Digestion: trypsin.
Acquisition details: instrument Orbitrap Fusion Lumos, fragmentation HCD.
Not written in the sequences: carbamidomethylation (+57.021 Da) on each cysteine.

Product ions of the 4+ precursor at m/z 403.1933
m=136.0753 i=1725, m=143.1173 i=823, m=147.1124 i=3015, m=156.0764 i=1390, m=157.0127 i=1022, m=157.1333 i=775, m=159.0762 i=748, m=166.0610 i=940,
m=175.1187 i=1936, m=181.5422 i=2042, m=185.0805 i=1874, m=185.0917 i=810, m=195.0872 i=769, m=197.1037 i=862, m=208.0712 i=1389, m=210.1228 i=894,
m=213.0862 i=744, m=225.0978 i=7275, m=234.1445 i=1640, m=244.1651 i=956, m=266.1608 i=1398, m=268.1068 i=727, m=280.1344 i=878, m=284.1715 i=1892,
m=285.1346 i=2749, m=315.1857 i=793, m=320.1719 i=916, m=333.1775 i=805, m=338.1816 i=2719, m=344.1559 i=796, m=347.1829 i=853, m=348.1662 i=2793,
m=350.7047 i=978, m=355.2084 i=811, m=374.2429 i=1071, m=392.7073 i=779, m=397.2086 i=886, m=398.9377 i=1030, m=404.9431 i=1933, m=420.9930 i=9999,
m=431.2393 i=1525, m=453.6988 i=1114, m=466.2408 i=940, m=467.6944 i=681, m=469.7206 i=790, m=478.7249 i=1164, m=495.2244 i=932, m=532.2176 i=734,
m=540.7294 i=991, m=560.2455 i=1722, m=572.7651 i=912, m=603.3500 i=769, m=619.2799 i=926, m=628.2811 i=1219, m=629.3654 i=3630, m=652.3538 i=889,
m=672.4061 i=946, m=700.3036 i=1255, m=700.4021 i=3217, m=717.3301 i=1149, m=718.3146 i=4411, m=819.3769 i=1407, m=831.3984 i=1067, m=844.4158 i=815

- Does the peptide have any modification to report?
  Nope.

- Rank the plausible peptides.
  SHIQTSHCEVFHK
Confidence in the match: 0.99

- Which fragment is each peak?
  y1 = 147.1124, y2 = 284.1715, y3 = 431.2393, y6 = 819.3769, y7^2+ = 478.7249, y9^2+ = 572.7651, b2 = 225.0978, b3 = 338.1816, b4 = 466.2408, b9^2+ = 540.7294, y2-18 = 266.1608, y7-18^2+ = 469.7206, y10-17^2+ = 628.2811, b3-18 = 320.1719, b8-17^2+ = 467.6944, b9-17^2+ = 532.2176, a2 = 197.1037, precursor-17^4+ = 398.9377

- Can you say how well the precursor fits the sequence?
  Theoretical m/z 403.1940; mass error -1.6 ppm.

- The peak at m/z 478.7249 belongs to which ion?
  Identity of m/z 478.7249: y7^2+ - the last 7 residues (HCEVFHK), charge 2+.

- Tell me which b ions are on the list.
  b2, b3, b4 and b9.